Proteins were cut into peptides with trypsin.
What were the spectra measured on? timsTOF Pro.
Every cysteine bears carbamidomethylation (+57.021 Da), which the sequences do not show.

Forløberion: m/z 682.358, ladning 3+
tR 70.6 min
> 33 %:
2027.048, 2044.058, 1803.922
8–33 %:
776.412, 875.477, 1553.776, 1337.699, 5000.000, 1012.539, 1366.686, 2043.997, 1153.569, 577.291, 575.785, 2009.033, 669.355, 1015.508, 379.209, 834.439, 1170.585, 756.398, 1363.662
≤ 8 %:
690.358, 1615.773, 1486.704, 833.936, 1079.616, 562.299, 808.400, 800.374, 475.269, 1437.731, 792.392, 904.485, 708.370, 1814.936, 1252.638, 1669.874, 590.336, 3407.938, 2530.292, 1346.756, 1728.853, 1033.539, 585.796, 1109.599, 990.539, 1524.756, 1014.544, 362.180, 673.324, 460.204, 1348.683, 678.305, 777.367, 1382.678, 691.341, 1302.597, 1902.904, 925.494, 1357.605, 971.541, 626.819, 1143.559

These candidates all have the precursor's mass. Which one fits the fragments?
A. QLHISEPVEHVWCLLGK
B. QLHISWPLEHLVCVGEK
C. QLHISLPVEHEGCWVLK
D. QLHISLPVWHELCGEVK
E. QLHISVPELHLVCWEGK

A
Count of matched b and y ions: 18 for A, 5 for B, 4 for C, 4 for D and 5 for E.

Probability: 99%
Assigned peaks:
* 1803.922 = y15
* 776.412 = y6
* 875.477 = y7
* 1553.776 = y13
* 1337.699 = y11
* 1012.539 = y8
* 1153.569 = b10-NH3
* 577.291 = b10-NH3++
* 669.355 = y11++
* 1015.508 = b9-H2O
* 379.209 = b3
* 834.439 = y14++ iso1
* 1170.585 = b10
* 690.358 = b6-H2O
* 1615.773 = b13
* 833.936 = y14++
* 562.299 = b5-NH3
* 808.400 = b13++
* 475.269 = b4-NH3
* 1437.731 = b12-H2O
* 904.485 = b8
* 708.370 = b6
* 1252.638 = b11-NH3
* 590.336 = y5
* 1728.853 = b14
* 1033.539 = b9
* 585.796 = b10++
* 362.180 = b3-NH3
* 460.204 = internal-WCL
* 691.341 = b6-NH3
* 626.819 = b11-NH3++